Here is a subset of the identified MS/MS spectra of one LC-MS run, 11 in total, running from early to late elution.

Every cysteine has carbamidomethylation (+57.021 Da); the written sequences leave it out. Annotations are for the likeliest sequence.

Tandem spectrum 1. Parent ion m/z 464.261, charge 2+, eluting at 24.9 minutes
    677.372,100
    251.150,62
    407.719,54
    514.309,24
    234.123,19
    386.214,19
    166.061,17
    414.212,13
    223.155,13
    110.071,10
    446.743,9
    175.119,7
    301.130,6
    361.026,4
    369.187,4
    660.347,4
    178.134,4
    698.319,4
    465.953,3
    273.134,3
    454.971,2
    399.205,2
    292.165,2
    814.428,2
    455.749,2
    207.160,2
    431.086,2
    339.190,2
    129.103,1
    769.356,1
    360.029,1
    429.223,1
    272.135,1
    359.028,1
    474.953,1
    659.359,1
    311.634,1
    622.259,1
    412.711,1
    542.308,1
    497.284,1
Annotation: y_1 (175.119), y_3 (386.214), y_4 (514.309), y_5 (677.372), y_5^2+ (339.190), y_6 (814.428), y_6^2+ (407.719), b_2 (251.150), b_3 (414.212), b_4 (542.308), y_2-NH3 (272.135), y_3-NH3 (369.187), y_4-NH3 (497.284), y_5-NH3 (660.347), y_6-NH3^2+ (399.205), a_2 (223.155), p-NH3^2+ (455.749), internal-HY-CO (273.134), internal-YK (292.165), internal-HY (301.130), internal-HYK (429.223), immonium H (110.071)
Potential peptides: {"LHYKPNR": "99%"}
Mods: none

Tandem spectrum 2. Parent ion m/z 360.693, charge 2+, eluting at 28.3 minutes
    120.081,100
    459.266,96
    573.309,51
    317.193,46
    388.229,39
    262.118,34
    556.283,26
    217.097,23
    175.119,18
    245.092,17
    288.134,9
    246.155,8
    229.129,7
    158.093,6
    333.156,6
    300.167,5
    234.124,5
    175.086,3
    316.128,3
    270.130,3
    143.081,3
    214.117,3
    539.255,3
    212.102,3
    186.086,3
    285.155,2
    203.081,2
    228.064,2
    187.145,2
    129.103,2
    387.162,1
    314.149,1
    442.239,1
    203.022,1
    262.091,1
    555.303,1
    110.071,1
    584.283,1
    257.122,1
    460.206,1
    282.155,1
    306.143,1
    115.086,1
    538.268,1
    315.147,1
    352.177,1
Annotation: y_1 (175.119), y_2 (246.155), y_3 (317.193), y_4 (388.229), y_5 (459.266), y_6 (573.309), b_2 (262.118), b_3 (333.156), y_1-NH3 (158.093), y_2-NH3 (229.129), y_3-NH3 (300.167), y_5-NH3 (442.239), y_6-NH3 (556.283), b_2-NH3 (245.092), b_3-H2O (315.147), b_3-NH3 (316.128), b_4-NH3 (387.162), a_2 (234.124), p-NH3^2+ (352.177), internal-AA-CO (115.086), internal-AA (143.081), internal-NA (186.086), internal-AAA (214.117), internal-NAA (257.122), internal-AAAA (285.155), immonium F (120.081)
Potential peptides: {"FNAAAAR": "99%"}
Mods: none

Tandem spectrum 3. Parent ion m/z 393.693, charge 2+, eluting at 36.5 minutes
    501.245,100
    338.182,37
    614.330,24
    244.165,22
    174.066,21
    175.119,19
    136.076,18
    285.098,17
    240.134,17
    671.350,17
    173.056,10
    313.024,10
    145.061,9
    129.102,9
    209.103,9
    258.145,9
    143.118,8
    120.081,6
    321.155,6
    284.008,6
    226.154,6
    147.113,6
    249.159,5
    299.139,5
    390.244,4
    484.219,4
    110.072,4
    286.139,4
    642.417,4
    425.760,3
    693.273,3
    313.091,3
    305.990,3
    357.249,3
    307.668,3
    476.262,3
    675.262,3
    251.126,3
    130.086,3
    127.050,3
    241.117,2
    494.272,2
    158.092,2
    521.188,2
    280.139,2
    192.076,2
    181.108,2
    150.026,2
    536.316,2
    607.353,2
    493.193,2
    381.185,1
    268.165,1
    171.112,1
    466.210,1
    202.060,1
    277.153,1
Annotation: y_1 (175.119), y_2 (338.182), y_3 (501.245), y_4 (614.330), y_4^2+ (307.668), y_5 (671.350), b_2 (173.056), b_3 (286.139), y_1-NH3 (158.092), y_2-NH3 (321.155), y_3-NH3 (484.219), a_2 (145.061), a_3 (258.145), internal-GL-CO (143.118), internal-GL (171.112), internal-LY-CO (249.159), internal-LY (277.153), immonium Y (136.076)
Potential peptides: {"N(+0.98)GLYYR": "99%"}
Mods: deamidation on N1

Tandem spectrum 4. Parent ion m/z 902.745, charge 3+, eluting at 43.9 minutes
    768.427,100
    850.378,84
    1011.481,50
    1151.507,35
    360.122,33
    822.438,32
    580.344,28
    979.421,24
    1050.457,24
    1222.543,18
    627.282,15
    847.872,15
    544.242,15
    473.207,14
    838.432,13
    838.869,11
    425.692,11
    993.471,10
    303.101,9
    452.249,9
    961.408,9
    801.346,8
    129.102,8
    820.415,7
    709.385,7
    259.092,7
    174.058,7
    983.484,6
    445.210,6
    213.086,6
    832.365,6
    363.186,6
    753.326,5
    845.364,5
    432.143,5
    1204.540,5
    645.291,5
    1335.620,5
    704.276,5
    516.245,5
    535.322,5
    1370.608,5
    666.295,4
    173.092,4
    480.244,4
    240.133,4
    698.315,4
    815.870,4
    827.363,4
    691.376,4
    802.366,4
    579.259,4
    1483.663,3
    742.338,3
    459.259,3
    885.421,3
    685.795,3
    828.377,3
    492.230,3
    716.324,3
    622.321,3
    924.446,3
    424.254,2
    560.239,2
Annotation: y_3 (363.186), y_4 (492.230), y_5 (579.259), y_6 (666.295), y_7 (753.326), y_8 (850.378), y_8^2+ (425.692), y_9 (979.421), y_10 (1050.457), y_11 (1151.507), y_12 (1222.543), y_13 (1335.620), y_16^2+ (847.872), y_1-H2O (129.102), y_3-H2O^2+ (173.092), y_8-H2O (832.365), y_9-H2O (961.408), y_12-H2O (1204.540), y_16-CH4SO^2+ (815.870), y_16-H2O^2+ (838.869), internal-PDM(+15.99) (360.122), internal-PSGPI (452.249), internal-IPDM(+15.99) (473.207), internal-PDM(+15.99)LA (544.242), internal-PDM(+15.99)LAT (645.291)
Potential peptides: {"(+43.01)-MEEKPSGPIPDM(+15.99)LATAEPSSSETDK": "95%"}
Mods: carbamylation on the N-terminus and oxidation on M12

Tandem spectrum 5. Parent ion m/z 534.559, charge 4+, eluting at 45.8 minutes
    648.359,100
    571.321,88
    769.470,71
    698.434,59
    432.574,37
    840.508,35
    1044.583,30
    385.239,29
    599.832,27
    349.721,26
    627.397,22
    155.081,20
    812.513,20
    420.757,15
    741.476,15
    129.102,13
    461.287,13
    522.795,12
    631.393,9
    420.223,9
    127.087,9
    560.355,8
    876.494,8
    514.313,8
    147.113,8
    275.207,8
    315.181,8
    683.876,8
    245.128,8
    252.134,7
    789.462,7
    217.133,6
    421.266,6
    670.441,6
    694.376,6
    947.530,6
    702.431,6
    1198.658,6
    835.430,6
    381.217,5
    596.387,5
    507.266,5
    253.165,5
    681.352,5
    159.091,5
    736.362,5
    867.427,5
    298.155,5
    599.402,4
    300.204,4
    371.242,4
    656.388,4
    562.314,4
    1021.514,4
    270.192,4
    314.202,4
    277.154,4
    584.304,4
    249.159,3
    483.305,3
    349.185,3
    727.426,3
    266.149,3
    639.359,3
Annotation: y_1 (147.113), y_2 (275.207), y_3 (461.287), y_4 (560.355), y_5 (631.393), y_6 (702.431), y_7 (789.462), y_8 (876.494), y_9 (947.530), y_10 (1044.583), y_10^2+ (522.795), y_11^2+ (571.321), y_11^3+ (381.217), y_12 (1198.658), y_12^2+ (599.832), y_13^2+ (648.359), y_13^3+ (432.574), y_14^2+ (683.876), b_2 (270.192), b_4 (514.313), b_5 (627.397), b_5^2+ (314.202), b_6 (698.434), b_6^2+ (349.721), b_7 (769.470), b_7^2+ (385.239), b_8 (840.508), b_8^2+ (420.757), y_1-H2O (129.102), y_11-H2O^2+ (562.314), y_13-H2O^2+ (639.359), b_2-NH3 (253.165), b_2-NH3^2+ (127.087), a_5 (599.402), a_6 (670.441), a_7 (741.476), a_8 (812.513), internal-PG (155.081), internal-PF-CO (217.133), internal-PF (245.128), internal-PGP (252.134), internal-PPA (266.149), internal-WK (315.181), internal-PGPP (349.185), internal-PGPPA (420.223), immonium W (159.091)
Potential peptides: {"LRPFLAAAPGPPASSAAVWKK": "99%"}
Mods: none

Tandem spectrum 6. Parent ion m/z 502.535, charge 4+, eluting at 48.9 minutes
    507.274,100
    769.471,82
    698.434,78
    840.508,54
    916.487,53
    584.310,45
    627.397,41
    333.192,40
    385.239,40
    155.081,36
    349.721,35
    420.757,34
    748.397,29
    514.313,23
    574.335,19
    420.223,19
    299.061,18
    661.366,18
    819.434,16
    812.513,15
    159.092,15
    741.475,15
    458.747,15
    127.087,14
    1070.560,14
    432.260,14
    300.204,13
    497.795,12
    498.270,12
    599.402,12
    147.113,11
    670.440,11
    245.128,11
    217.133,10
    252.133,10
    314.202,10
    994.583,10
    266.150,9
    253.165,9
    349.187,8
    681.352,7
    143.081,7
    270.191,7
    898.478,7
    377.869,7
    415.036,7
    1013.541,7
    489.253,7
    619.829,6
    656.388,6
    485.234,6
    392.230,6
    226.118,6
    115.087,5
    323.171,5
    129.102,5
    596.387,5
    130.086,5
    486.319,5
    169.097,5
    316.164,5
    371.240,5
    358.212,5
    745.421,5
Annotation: y_1 (147.113), y_2 (333.192), y_3 (432.260), y_5 (574.335), y_6 (661.366), y_7 (748.397), y_8 (819.434), y_9 (916.487), y_9^2+ (458.747), y_10 (1013.541), y_10^2+ (507.274), y_11 (1070.560), y_12^2+ (584.310), y_13^2+ (619.829), b_2 (270.191), b_4 (514.313), b_5 (627.397), b_5^2+ (314.202), b_6 (698.434), b_6^2+ (349.721), b_7 (769.471), b_7^2+ (385.239), b_8 (840.508), b_8^2+ (420.757), b_10 (994.583), b_10^2+ (497.795), y_1-H2O (129.102), y_1-NH3 (130.086), y_2-NH3 (316.164), y_9-H2O (898.478), b_2-NH3 (253.165), b_2-NH3^2+ (127.087), a_4 (486.319), a_5 (599.402), a_6 (670.440), a_7 (741.475), a_8 (812.513), internal-AA-CO (115.087), internal-AA (143.081), internal-PG (155.081), internal-AP (169.097), internal-PF-CO (217.133), internal-APG (226.118), internal-PF (245.128), internal-PGP (252.133), internal-PPA (266.150), internal-APGP (323.171), internal-PGPP (349.187), internal-PFL (358.212), internal-PGPPA (420.223), internal-PASSAA (485.234), immonium W (159.092)
Potential peptides: {"LRPFLAAAPGPPASSAAVWK": "99%"}
Mods: none

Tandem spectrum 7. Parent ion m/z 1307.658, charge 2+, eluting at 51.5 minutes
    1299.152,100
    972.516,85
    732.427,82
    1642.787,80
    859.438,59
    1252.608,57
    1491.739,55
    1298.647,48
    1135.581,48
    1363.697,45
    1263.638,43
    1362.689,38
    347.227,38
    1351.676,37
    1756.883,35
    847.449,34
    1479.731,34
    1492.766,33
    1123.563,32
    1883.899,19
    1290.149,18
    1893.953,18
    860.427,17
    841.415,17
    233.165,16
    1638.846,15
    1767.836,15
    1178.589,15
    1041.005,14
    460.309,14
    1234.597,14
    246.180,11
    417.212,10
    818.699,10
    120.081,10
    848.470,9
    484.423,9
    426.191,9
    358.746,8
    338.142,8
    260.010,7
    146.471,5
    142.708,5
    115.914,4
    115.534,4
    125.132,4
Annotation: y_2 (246.180), y_3 (347.227), y_4 (460.309), y_7 (732.427), y_8 (847.449), y_10 (1123.563), y_11 (1252.608), y_12 (1351.676), y_13 (1479.731), y_14 (1642.787), y_18^2+ (1041.005), b_8 (859.438), b_9 (972.516), b_10 (1135.581), b_11 (1263.638), b_12 (1362.689), b_13 (1491.739), b_14 (1638.846), b_15 (1767.836), b_22^2+ (1234.597), b_4-H2O (417.212), b_8-H2O (841.415), a_2 (233.165), p-H2O^2+ (1298.647), p-NH3^2+ (1299.152), immonium F (120.081), b_12 13C (1363.697)
Potential peptides: {"FISSVTSHIYQVEFEDGSQLTVK": "99%"}
Mods: none

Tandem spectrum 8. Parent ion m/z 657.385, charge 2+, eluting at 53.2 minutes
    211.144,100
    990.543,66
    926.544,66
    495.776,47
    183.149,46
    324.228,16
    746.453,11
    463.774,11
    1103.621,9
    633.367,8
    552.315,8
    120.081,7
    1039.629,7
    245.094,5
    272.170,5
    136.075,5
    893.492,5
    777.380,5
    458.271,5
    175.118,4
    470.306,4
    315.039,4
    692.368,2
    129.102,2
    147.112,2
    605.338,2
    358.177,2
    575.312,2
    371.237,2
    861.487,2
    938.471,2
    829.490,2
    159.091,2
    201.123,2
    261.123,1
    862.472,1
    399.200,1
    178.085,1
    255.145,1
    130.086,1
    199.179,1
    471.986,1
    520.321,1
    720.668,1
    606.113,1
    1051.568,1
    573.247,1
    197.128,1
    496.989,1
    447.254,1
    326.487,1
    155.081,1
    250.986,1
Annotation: y_1 (175.118), y_2 (272.170), y_3 (371.237), y_4 (470.306), y_5 (633.367), y_6 (746.453), y_7 (893.492), y_7^2+ (447.254), y_8 (990.543), y_8^2+ (495.776), y_9 (1103.621), y_9^2+ (552.315), b_2 (211.144), b_3 (324.228), y_2-NH3 (255.145), y_7-CH4SO (829.490), y_8-CH4SO (926.544), y_8-CH4SO^2+ (463.774), y_9-CH4SO (1039.629), a_2 (183.149), internal-VP (197.128), internal-PM(+15.99) (245.094), internal-M(+15.99)L (261.123), internal-IPM(+15.99) (358.177), immonium Y (136.075)
Potential peptides: {"PIIPM(+15.99)LYVVPR": "99%"}
Mods: oxidation on M5

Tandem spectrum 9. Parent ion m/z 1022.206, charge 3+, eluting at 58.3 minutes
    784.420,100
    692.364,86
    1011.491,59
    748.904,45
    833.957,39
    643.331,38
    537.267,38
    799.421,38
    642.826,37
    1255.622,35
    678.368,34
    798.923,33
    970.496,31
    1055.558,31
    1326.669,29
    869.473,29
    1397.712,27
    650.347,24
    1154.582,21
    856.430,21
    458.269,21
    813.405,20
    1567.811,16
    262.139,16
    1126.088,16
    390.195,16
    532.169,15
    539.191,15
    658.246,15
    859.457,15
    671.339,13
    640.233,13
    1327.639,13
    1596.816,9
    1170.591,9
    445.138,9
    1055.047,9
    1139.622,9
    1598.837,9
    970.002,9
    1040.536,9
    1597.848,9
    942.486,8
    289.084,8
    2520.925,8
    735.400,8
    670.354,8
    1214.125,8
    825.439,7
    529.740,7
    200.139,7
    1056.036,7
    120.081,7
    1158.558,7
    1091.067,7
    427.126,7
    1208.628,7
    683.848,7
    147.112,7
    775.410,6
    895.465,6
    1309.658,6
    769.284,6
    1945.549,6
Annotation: y_1 (147.112), y_2 (262.139), y_3 (390.195), y_4 (537.267), y_5 (650.347), y_6 (813.405), y_8 (1040.536), y_9 (1154.582), y_10 (1255.622), y_11 (1326.669), y_12 (1397.712), b_7 (859.457), b_9 (1055.558), b_10 (1170.591), b_11^2+ (642.826), b_12^2+ (692.364), b_13^2+ (748.904), b_14 (1567.811), b_14^2+ (784.420), b_15^2+ (833.957), b_16^2+ (869.473), b_21^2+ (1126.088), y_11-NH3 (1309.658), b_12-NH3^2+ (683.848), b_14-H2O^2+ (775.410), b_15-NH3^2+ (825.439), immonium F (120.081), b_11^2+ 13C (643.331)
Potential peptides: {"ILHTAWHPVDNVIAVAATNNLYIFQDK as its M+1 isotope": "90%"}
Mods: none

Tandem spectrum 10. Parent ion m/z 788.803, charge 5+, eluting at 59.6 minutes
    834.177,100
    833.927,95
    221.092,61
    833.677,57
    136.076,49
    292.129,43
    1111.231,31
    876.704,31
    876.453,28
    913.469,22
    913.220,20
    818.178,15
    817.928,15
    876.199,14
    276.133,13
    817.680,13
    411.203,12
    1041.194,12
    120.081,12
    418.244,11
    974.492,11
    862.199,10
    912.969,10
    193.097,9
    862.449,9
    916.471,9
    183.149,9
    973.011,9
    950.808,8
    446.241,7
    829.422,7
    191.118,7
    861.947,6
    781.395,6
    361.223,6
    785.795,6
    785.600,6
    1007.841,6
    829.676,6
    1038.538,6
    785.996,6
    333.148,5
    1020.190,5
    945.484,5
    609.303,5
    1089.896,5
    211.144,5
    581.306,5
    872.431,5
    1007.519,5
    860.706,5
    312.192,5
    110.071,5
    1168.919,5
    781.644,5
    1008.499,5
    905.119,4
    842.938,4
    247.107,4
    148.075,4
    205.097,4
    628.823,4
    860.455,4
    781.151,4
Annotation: y_15^2+ (842.938), y_16^2+ (916.471), y_17^2+ (973.011), y_18^2+ (1038.538), y_24^3+ (905.119), y_25^3+ (950.808), y_26^3+ (974.492), y_27^3+ (1007.519), y_28^3+ (1041.194), y_30^3+ (1111.231), b_2 (221.092), b_3 (292.129), b_6 (609.303), y_15-H2O^2+ (833.927), a_2 (193.097), a_6 (581.306), internal-LP-CO (183.149), internal-FG (205.097), internal-LP (211.144), internal-GAF (276.133), internal-PIT (312.192), immonium H (110.071), immonium F (120.081), immonium Y (136.076)
Potential peptides: {"YGAFGLPITVAHVDGQTHMLFGSDRM(+15.99)ELLAHLLGEK": "90%"}
Mods: oxidation on M26

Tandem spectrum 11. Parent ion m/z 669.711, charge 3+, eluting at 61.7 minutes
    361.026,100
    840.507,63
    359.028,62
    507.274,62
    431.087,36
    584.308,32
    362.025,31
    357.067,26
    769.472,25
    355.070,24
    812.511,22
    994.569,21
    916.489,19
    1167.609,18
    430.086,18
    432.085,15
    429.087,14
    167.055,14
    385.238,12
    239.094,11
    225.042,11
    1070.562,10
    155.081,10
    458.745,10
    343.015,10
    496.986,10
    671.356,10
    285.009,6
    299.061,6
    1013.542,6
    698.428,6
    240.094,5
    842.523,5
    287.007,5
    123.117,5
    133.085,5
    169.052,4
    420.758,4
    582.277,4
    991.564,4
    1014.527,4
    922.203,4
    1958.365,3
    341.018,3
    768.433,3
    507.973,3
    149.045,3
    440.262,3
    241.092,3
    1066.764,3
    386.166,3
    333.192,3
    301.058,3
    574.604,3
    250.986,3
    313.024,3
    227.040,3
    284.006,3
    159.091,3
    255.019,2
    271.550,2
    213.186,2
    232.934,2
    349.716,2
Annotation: y_2 (333.192), y_9 (916.489), y_9^2+ (458.745), y_10 (1013.542), y_10^2+ (507.274), y_11 (1070.562), y_12 (1167.609), y_12^2+ (584.308), b_6 (698.428), b_6^2+ (349.716), b_7 (769.472), b_7^2+ (385.238), b_8 (840.507), b_8^2+ (420.758), b_10 (994.569), a_8 (812.511), immonium W (159.091)
Potential peptides: {"LRPFLAAAPGPPASSAAVWK": "90%"}
Mods: none

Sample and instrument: The sample was prepared from Homo sapiens. Peptides were produced with trypsin as the protease. The technique used to fragment the peptides was HCD.